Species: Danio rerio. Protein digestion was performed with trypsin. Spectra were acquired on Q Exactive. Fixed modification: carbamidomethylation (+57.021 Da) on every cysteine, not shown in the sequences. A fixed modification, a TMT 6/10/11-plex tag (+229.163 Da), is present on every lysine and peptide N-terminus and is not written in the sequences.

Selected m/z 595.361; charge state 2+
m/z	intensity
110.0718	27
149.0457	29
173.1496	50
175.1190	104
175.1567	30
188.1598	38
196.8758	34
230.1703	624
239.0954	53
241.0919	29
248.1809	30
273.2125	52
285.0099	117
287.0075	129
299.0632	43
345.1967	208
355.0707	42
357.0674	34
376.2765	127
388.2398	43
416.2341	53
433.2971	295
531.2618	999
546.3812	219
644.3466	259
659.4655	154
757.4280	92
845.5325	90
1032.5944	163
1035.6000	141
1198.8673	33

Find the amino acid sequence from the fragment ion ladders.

For precursor m/z 595.361 and charge 2+: neutral mass 1188.707 Da.

y ladder (C-terminus first), start = water + proton (19.018):
y1 376.2765: +357.2587 = K(+229.16)
y2 433.2971: +57.0206 = G
y3 546.3812: +113.0841 = L/I
y4 659.4655: +113.0843 = L/I
y(n) 845.5325: +186.0670 = a gap that fits W, or A + D, or E + G (order open)
MH+ - last y ion: 344.18 = D with the terminal +229.16

Stepping through the b ions from the N-terminus, beginning from a proton (1.007):
b1 345.1967: +344.1894 = D with the terminal +229.16
b2 416.2341: +71.0374 = A
b3 531.2618: +115.0277 = D
b4 644.3466: +113.0848 = L/I
b5 757.4280: +113.0814 = L/I
From the final b ion to the full peptide (MH+, water subtracted): 414.28 = a gap that fits G + K(+229.16) (order open)

The assignment is DADILGK, and calculation gives its mass as 1188.712 Da. Caveat: nothing in these steps tells L from I.

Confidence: very strong
Peak identities: 230.1703 is intact tag | 345.1967 is b1+ | 376.2765 is y1+ | 388.2398 is a2+ | 416.2341 is b2+ | 433.2971 is y2+ | 531.2618 is b3+ | 546.3812 is y3+ | 644.3466 is b4+ | 659.4655 is y4+ | 757.4280 is b5+ | 845.5325 is y6+